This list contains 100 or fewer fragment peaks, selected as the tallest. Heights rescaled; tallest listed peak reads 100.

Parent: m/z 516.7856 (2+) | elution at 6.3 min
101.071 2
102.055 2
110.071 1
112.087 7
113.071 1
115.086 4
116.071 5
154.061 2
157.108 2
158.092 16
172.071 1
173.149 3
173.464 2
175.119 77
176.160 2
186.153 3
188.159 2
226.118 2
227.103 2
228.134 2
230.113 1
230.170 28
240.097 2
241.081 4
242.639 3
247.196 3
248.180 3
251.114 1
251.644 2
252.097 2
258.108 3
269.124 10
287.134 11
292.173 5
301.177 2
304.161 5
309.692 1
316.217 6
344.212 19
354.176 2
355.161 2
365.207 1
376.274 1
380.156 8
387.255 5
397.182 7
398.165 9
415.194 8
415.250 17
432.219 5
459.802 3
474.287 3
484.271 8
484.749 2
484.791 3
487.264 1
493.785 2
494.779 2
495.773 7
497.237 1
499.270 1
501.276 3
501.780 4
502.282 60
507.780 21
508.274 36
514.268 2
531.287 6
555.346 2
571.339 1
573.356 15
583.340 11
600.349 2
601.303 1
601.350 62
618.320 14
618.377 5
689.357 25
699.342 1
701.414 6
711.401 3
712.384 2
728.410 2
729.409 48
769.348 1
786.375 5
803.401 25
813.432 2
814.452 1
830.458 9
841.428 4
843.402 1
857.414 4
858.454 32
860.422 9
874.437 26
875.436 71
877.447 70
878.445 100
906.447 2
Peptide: (tmt)-NASVQER
Confidence: high, 99%
Calculated monoisotopic mass: 1031.5563 Da; Precursor error: +0.4 ppm; Taxon: Chaetomium thermophilum; Order taken from the database: none
Marked peaks: Imm-Q = 101.071 | Imm-E = 102.055 | Imm-R-NH3 = 112.087 | y1-H2O = 157.108 | y1-NH3 = 158.092 | y1 = 175.119 | int(VQ) = 228.134 | int(QE-CO) = 230.113 | whole tag = 230.170 | int(QE-H2O) = 240.097 | int(QE) = 258.108 | y2-NH3 = 287.134 | y2 = 304.161 | a1 = 316.217 | b1 = 344.212 | a2 = 387.255 | y3-NH3 = 415.194 | b2 = 415.250 | y3 = 432.219 | a3 = 474.287 | b3-H2O = 484.271 | b3 = 502.282 | precursor-H2O^2 = 507.780 | precursor-NH3^2 = 508.274 | y4 = 531.287 | a4 = 573.356 | b4-H2O = 583.340 | b4 = 601.350 | y5 = 618.320 | y6 = 689.357 | a5 = 701.414 | b5-H2O = 711.401 | b5-NH3 = 712.384 | b5 = 729.409 | a6 = 830.458 | b6-NH3 = 841.428 | b6 = 858.454

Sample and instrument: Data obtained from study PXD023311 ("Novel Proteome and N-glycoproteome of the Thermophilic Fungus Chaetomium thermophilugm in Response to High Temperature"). In terms of species, the sample is from Thermochaetoides thermophila. Enzymatic digestion was performed using trypsin. Mass spectrometer: Q Exactive Plus. Fragmentation method: HCD.